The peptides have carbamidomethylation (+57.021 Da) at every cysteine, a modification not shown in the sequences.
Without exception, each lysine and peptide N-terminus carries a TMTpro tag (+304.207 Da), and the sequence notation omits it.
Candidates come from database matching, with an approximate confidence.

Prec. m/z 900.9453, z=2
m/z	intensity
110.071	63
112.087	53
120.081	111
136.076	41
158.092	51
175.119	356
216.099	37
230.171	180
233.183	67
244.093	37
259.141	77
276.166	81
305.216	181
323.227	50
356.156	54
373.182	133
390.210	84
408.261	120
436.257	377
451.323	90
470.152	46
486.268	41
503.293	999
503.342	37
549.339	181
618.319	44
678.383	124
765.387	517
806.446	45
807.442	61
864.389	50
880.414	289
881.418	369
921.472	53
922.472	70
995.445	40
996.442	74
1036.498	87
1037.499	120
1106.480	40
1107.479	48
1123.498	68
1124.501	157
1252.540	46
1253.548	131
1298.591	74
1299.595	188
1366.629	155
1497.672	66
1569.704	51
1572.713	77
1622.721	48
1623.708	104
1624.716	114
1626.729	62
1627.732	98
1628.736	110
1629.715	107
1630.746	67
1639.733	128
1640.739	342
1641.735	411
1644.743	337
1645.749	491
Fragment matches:
* 503.293 = y4
* 765.387 = y6
* 436.257 = b1
* 175.119 = y1
* 880.414 = y7
* 549.339 = b2
* 305.216 = cleaved tag
* 373.182 = y3-NH3
* 678.383 = b3
* 408.261 = a1
* 120.081 = immonium F
* 1036.498 = b6
* 390.210 = y3
* 276.166 = y2
* 259.141 = y2-NH3
* 1298.591 = b8
* 1123.498 = y9
* 112.087 = immonium R-NH3
* 921.472 = b5
* 158.092 = y1-NH3
* 1107.479 = y9-NH3 13C
* 1252.540 = y10
* 806.446 = b4
* 618.319 = y5
* 486.268 = y4-NH3
* 1106.480 = y9-NH3
* 995.445 = y8
* 216.099 = int NT
* 244.093 = int QD
Likeliest peptide: MIEQDDFDINTR
Assignment confidence: 0.99
Modified residues: only the fixed ones
Formula: C70[13C]7H122N18[15N]2O27S
Monoisotopic mass: 1799.8685 Da
Share of listed intensity explained: 49%
Bonds covered: 11 of 11
Source protein: Bifunctional UDP-N-acetylglucosamine 2-epimerase/N-acetylmannosamine kinase (GNE, Q9Y223)
Position in protein: 60-71

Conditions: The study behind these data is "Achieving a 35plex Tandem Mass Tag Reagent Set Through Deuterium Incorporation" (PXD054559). organism=Homo sapiens. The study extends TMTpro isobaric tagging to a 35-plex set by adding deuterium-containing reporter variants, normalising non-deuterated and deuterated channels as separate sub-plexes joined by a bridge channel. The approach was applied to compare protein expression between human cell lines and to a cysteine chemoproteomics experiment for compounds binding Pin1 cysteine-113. Experimental condition: material: cells. Proteins were proteolysed with trypsin. Note that fragmentation was by HCD.